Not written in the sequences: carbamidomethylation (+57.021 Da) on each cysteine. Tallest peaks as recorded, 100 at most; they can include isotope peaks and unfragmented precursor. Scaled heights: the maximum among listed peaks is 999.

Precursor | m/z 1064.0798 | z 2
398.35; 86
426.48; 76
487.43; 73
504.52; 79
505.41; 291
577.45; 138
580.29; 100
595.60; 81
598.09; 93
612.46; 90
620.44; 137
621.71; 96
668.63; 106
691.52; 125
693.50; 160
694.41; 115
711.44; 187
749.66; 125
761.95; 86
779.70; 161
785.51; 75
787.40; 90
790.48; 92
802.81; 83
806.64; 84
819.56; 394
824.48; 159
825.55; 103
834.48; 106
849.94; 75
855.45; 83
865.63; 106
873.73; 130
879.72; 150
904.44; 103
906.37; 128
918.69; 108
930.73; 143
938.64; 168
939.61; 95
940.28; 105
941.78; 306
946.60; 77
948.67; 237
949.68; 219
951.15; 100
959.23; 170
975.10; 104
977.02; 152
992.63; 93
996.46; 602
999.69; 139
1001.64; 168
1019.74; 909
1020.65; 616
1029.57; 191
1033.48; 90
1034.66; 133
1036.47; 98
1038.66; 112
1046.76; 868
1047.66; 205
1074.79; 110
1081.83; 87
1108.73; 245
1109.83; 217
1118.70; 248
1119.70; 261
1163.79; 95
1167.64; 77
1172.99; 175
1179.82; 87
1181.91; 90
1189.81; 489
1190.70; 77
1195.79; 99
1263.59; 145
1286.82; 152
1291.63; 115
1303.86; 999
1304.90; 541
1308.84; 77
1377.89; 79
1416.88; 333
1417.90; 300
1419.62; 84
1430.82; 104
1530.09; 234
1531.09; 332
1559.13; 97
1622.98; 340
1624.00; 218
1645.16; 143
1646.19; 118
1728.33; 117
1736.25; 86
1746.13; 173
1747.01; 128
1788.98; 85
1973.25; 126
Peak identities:
1303.86: y12
1019.74: y9
1020.65: y9 iso1
1304.90: y12 iso1
1189.81: y11
819.56: y7
1622.98: b15
1416.88: y13
941.78: y17²⁺
1417.90: y13 iso1
505.41: y4
1118.70: y10
1108.73: b10
948.67: y8
1530.09: y14
1624.00: b15 iso1
1109.83: b10 iso1
711.44: b6
1746.13: y16
1001.64: y9-H2O
938.64: b8
693.50: b6-H2O
824.48: b7
1286.82: y12-NH3
1645.16: y15
620.44: y5
873.73: y16²⁺
1747.01: y16 iso1
1973.25: b18
691.52: y6
1646.19: y15 iso1
825.55: b7 iso1
580.29: b5-H2O
939.61: b8 iso1
992.63: b9-NH3
1179.82: b11
806.64: b7-H2O
595.60: y11²⁺
1190.70: y11 iso1
1308.84: b12
487.43: y4-H2O
Best candidate: MNK[Label:13C(6)15N(2)]TDLINAVAEQADLTK[Label:13C(6)15N(2)]K[Label:13C(6)15N(2)]
Confidence: 99%
Modified residues: a heavy SILAC label on K3, a heavy SILAC label on K18 and a heavy SILAC label on K19; Precursor mass error: -0.8 ppm; Explained intensity: 55%; Species: Staphylococcus aureus; Precursor neutral mass: 2126.145 Da; Order taken from the database: M1-N2, L16-K18

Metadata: Biological source: Staphylococcus aureus subsp. aureus str. Newman. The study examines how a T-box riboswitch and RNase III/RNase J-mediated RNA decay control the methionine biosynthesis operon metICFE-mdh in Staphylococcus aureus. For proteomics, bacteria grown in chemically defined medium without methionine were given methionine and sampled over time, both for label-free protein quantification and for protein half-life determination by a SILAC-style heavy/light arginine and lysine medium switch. Digested with trypsin. MS/MS fragmentation: CID. Fragment m/z values are accurate only to about 0.5.